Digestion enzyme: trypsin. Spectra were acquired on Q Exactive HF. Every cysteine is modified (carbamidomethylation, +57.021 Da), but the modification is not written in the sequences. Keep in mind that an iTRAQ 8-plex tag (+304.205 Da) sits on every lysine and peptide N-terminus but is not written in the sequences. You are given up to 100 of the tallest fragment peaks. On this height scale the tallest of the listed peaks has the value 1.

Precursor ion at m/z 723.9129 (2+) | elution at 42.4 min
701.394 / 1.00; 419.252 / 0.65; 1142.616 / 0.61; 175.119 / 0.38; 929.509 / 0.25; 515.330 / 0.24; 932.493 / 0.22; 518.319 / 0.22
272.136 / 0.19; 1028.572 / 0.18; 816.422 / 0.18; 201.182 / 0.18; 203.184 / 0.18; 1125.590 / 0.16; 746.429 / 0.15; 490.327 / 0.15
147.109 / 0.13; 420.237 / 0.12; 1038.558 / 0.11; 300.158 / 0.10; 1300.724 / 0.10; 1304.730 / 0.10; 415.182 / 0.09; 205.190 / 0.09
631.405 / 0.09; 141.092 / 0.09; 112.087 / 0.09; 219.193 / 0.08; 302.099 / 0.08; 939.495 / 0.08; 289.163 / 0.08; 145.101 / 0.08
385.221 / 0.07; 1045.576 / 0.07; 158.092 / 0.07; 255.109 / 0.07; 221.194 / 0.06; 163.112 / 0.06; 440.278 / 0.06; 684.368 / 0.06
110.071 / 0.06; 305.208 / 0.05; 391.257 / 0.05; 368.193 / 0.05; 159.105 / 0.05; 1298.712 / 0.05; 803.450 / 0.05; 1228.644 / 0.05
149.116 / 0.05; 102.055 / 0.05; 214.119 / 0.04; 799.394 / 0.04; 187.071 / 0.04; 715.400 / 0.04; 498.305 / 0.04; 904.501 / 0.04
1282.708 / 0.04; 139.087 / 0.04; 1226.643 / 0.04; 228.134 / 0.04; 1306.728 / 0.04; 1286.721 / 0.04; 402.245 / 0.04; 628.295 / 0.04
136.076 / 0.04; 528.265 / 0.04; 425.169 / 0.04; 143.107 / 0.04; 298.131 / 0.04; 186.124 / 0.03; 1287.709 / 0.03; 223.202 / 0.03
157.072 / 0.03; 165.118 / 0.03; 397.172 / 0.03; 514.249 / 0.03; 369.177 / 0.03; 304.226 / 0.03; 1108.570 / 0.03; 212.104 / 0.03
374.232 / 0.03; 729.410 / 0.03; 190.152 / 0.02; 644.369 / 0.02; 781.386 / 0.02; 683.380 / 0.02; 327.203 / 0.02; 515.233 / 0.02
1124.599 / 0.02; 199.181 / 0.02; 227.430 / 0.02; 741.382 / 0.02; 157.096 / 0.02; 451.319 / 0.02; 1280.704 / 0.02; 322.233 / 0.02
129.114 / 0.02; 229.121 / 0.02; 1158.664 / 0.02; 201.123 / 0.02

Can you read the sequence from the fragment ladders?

The precursor sits at m/z 723.9129 with charge 2+, so the neutral mass is 1445.811 Da.

y series read C-terminus first; origin at water plus a proton (19.018):
y1 175.119: +156.101 = R
y2 289.163: +114.044 = N
y3 402.245: +113.082 = L/I
y4 515.330: +113.085 = L/I
y5 644.369: +129.039 = E
y6 701.394: +57.025 = G
y7 816.422: +115.028 = D
y8 929.509: +113.087 = L/I
y9 1028.572: +99.063 = V
From: last y ion; to: whole peptide (MH+); difference: 418.25 = N with the terminal +304.21

Starting from a proton (1.007), the b series reads from the N-terminus:
b1 419.252: +418.245 = N with the terminal +304.21
b2 518.319: +99.067 = V
b3 631.405: +113.086 = L/I
b4 746.429: +115.024 = D
b5 803.450: +57.021 = G
b6 932.493: +129.043 = E
b7 1045.576: +113.083 = L/I
b8 1158.664: +113.088 = L/I
The gap from the last b ion to the whole peptide (MH+, less water) is 270.14, which corresponds to a gap that may be N + R (this step gives no order)

Peptide matched to the spectrum: NVLDGELLNR, computed mass 1445.814 Da. These steps cannot tell L from I.

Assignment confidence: 99%
What each peak is: 175.119 = y1 | 289.163 = y2 | 402.245 = y3 | 515.330 = y4 | 644.369 = y5 | 701.394 = y6 | 816.422 = y7 | 929.509 = y8 | 1028.572 = y9 | 419.252 = b1 | 518.319 = b2 | 631.405 = b3 | 746.429 = b4 | 803.450 = b5 | 932.493 = b6 | 1045.576 = b7 | 1158.664 = b8 | 158.092 = y1-NH3 | 272.136 = y2-NH3 | 385.221 = y3-NH3 | 498.305 = y4-NH3 | 683.380 = y6-H2O | 684.368 = y6-NH3 | 799.394 = y7-NH3 | 729.410 = b4-NH3 | 391.257 = a1 | 490.327 = a2 | 904.501 = a6 | 715.400 = prec-NH3(2+) | 187.071 = int. GE | 228.134 = int. LN | 302.099 = int. DGE | 415.182 = int. LDGE | 102.055 = Imm-E | 112.087 = Imm-R-NH3 | 129.114 = Imm-R